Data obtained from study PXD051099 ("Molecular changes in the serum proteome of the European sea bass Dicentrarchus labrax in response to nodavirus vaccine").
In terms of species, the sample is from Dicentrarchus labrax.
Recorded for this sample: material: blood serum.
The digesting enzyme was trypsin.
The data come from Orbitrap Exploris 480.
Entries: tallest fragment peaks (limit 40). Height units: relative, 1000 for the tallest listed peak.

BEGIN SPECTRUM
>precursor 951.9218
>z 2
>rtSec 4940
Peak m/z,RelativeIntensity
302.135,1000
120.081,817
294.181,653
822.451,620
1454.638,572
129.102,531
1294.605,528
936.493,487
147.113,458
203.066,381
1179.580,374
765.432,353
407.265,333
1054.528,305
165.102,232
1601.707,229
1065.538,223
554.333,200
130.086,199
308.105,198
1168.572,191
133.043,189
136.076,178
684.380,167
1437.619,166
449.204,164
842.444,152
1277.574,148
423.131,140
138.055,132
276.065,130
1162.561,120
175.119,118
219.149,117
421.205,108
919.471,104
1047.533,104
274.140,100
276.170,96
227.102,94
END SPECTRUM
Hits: {"SDVFC[+57.0215]DNENGPNFLFK": "secure, 99%"}
Modifications: carbamidomethylation on C5 | Calculated mass: 1901.8254 Da | Intensity explained: 85% | Order not fixed by the main ion series: S1-D2, P11-N12
Assigned peaks: imm. F 120.081, y_1-H2O 129.102, y_1-NH3 130.086, imm. C(cam) 133.043, y_1 147.113, b_2 203.066, a_3 274.140, internal-C[+57.0215]D 276.065, y_2-H2O 276.170, y_2 294.181, b_3 302.135, internal-FC[+57.0215] 308.105, y_3 407.265, a_4 421.205, internal-FC[+57.0215]D 423.131, b_4 449.204, y_4 554.333, y_6 765.432, y_7 822.451, y_8-NH3 919.471, y_8 936.493, y_9-H2O 1047.533, y_9 1065.538, y_10-NH3 1162.561, y_10 1179.580, y_11-NH3 1277.574, y_11 1294.605, y_12-NH3 1437.619, y_12 1454.638, y_13 1601.707